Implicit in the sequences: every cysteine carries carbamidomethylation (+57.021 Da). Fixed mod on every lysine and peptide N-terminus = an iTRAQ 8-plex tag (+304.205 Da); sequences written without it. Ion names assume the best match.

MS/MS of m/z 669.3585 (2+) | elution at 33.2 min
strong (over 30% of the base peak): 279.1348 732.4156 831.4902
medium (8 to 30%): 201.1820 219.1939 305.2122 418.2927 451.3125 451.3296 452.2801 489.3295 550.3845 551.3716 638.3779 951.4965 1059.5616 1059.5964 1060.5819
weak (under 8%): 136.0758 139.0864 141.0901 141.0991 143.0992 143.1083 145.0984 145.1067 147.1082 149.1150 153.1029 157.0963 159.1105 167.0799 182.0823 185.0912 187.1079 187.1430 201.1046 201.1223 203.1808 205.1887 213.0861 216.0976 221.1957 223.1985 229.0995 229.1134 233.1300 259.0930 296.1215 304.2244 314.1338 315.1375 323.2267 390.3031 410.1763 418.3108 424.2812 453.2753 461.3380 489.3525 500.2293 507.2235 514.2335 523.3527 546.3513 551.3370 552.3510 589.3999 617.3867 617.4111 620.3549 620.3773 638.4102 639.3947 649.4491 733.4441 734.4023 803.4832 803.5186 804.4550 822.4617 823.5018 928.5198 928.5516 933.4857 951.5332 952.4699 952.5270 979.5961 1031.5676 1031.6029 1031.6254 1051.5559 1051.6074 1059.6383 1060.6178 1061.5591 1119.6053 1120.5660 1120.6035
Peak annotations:
182.0823	y1+
279.1348	y2+
410.1763	y3+
507.2235	y4+
418.2927	b1+
489.3295	b2+
546.3513	b3+
617.3867	b4+
732.4156	b5+
831.4902	b6+
928.5516	b7+
1059.5964	b8+
390.3031	a1+
461.3380	a2+
589.3999	a4+
201.1046	internal-PM-CO
229.0995	internal-PM
136.0758	imm. Y
305.2122	intact tag
Leading candidate: IAGADVPMPY (confident, 99%)
Modified residues: only the fixed ones | Formula: C54[13C]7H96N13[15N]O17S | Calculated monoisotopic mass: 1336.7004 Da | Mass error: +1.5 ppm | Matched intensity: 48% | Bond coverage: 9 of 9 | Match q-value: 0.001 | Peptide ends: one end was not made by the enzyme | Order not shown by the fragments: none

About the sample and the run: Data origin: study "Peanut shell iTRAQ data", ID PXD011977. Material from Arachis hypogaea was analysed. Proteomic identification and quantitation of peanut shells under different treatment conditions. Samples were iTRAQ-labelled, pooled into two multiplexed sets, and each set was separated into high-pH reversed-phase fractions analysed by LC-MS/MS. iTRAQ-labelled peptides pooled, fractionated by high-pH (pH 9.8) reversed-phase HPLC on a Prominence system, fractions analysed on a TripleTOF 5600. Sample conditions: run type: fraction series; material: shell; extract: high-pH reversed-phase peptide fraction; itraq channels: mixed treatment conditions. The proteins underwent trypsin digestion. Acquisition instrument: TripleTOF 5600.